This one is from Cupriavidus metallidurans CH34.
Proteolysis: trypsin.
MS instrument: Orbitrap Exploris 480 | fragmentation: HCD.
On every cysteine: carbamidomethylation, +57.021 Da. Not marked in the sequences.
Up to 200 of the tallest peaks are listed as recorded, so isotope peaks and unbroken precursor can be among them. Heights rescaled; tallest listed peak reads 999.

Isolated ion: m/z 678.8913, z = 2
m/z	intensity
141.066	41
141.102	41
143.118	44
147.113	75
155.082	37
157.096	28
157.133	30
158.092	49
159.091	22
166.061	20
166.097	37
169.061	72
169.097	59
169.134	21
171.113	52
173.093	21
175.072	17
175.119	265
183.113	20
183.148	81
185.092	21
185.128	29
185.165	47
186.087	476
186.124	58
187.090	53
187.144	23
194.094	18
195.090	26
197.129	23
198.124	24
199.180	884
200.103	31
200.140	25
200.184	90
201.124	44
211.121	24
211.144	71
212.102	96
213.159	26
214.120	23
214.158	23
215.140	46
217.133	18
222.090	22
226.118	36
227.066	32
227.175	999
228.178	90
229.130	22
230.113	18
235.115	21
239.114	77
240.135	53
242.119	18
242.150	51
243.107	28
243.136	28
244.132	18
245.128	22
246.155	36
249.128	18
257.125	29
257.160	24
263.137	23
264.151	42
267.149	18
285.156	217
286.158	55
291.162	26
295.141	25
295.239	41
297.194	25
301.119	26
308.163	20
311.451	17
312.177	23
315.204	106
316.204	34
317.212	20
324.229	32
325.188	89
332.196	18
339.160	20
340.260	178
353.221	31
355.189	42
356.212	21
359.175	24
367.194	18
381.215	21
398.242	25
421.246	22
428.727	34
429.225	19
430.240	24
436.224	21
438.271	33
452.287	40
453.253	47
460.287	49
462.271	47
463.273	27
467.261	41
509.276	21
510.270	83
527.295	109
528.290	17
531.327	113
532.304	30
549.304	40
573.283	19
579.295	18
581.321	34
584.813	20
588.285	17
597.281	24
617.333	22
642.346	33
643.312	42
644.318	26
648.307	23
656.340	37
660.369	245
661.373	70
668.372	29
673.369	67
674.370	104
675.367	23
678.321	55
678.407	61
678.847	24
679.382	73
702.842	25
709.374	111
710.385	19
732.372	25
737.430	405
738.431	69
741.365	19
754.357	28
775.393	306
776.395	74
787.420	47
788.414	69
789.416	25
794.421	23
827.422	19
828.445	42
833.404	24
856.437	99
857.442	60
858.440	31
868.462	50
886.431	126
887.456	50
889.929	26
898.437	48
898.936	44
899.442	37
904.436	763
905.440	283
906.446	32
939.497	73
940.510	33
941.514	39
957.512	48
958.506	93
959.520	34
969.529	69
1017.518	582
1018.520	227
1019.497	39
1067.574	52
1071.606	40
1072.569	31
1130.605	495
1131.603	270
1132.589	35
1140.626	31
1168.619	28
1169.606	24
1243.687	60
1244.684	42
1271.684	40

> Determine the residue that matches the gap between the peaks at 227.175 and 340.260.
The separation is 113.085, consistent with leucine or isoleucine (L/I) at residue mass 113.084.

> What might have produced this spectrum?
ILLIEDEATLAR (99%)

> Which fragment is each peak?
y1: 175.12
y2: 246.16
y4: 460.29
y5: 531.33
y6: 660.37
y7: 775.39
y8: 904.44
y9: 1017.52
y10: 1130.61
y11: 1243.69
b2: 227.18
b3: 340.26
y1-NH3: 158.09
y2-NH3: 229.13
y8-H2O: 886.43
a2: 199.18
int AT-H2O: 155.08
int LA-CO: 157.13
int AT: 173.09
int LA: 185.13
int TL-CO: 187.14
int TL-H2O: 197.13
int TL: 215.14
int IE: 243.14
a2 M+1: 200.18
b2 M+1: 228.18
y6 M+1: 661.37
y7 M+1: 776.40
y8 M+1: 905.44
y8 M+2: 906.45
y9 M+1: 1018.52
y10 M+1: 1131.60
y11 M+1: 1244.68
Further peaks fit a co-eluting peptide: RQPAQQFLQAMPLPPGTR, 3+, precursor 679.37. Ions: y4 430.24, b4 453.25, y5 527.30, b6 709.37, y7 737.43, b7 856.44, b8 969.53, b10 1168.62